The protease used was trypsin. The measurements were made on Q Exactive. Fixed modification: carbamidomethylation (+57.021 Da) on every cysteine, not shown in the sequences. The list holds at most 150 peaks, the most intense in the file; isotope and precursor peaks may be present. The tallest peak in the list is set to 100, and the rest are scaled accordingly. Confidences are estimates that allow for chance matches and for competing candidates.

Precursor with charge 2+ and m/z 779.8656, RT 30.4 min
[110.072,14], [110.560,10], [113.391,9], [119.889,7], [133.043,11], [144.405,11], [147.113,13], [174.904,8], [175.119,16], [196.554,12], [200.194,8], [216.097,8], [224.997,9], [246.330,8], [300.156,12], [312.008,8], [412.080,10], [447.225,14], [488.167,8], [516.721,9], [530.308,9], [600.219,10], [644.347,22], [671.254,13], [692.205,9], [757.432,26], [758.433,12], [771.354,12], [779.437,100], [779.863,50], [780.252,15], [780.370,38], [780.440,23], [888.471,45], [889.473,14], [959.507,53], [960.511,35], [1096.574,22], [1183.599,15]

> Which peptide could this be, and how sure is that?
TNCSHAMLNINQR
Confidence: secure, 99%

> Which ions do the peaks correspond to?
110.072: immonium H, 133.043: immonium C(cam), 175.119: y1, 216.097: b2, 530.308: y4, 600.219: b5, 644.347: y5, 671.254: b6, 757.432: y6, 758.433: y6+i, 771.354: p-NH3^2, 779.863: p^2, 780.370: p^2+i, 888.471: y7, 889.473: y7+i, 959.507: y8, 960.511: y8+i, 1096.574: y9, 1183.599: y10